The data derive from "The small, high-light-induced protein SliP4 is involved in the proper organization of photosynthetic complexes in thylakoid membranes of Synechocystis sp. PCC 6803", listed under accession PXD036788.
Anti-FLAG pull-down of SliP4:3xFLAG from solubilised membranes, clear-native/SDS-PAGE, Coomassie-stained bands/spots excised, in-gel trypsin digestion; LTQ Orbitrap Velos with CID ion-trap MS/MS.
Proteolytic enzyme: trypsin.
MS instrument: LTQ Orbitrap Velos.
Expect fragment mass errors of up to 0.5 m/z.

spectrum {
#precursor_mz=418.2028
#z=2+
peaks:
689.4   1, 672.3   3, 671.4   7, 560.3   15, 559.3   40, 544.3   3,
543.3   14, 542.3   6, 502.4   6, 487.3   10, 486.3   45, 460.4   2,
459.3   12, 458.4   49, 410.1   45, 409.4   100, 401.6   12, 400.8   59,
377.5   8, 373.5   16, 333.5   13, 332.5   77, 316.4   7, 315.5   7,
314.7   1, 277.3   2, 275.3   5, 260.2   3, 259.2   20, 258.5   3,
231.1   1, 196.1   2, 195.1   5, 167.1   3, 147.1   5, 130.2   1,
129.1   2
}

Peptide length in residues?
Residue count: 8.

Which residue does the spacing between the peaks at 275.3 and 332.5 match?
Here the gap is 57.2, a match for glycine (G) with its residue mass of 57.0.

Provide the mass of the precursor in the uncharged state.
Applying (m/z − 1.00728) × 2 yields 834.391 Da.

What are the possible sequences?
EM(+15.99)GGIGQK (99%)

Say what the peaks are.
{"147.1": "y1", "259.2": "b2-H2O", "275.3": "y2", "277.3": "b2", "332.5": "y3", "409.4": "prec-H2O²⁺", "486.3": "b5-H2O", "487.3": "b5-H2O iso1", "502.4": "y5", "542.3": "y6-NH3", "543.3": "b6-H2O", "544.3": "b6-H2O iso1", "559.3": "y6", "560.3": "y6 iso1", "671.4": "b7-H2O"}

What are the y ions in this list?
y1, y2, y3, y5 and y6.

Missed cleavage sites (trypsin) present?
There are none.

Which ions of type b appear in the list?
b2.